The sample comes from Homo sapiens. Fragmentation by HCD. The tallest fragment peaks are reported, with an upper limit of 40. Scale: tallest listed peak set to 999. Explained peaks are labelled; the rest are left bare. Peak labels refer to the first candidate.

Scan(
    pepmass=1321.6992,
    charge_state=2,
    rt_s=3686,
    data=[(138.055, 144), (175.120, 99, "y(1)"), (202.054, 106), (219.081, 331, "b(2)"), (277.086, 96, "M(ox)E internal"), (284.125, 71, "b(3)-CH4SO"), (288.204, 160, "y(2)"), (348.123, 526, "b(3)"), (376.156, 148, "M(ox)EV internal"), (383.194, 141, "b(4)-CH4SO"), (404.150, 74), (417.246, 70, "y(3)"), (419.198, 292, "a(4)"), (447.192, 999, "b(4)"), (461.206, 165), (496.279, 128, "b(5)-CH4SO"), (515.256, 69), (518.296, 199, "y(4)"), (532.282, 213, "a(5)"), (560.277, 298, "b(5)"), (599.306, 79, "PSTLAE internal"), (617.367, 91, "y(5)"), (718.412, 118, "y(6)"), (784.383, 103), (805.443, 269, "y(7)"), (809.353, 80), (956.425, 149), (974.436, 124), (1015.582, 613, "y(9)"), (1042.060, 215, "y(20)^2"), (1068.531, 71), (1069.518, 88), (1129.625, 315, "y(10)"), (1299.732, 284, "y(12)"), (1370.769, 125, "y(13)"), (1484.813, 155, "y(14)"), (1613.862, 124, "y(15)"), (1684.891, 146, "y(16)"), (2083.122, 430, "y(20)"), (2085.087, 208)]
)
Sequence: AM(ox)EVIPSTLAENAGLNPISTVTELR, probability 99%
Modifications: oxidation on M2
Monoisotopic mass: 2641.3633 Da
Precursor error: +7.8 ppm
Matched intensity: 83%
Backbone bonds with an ion: 18 of 24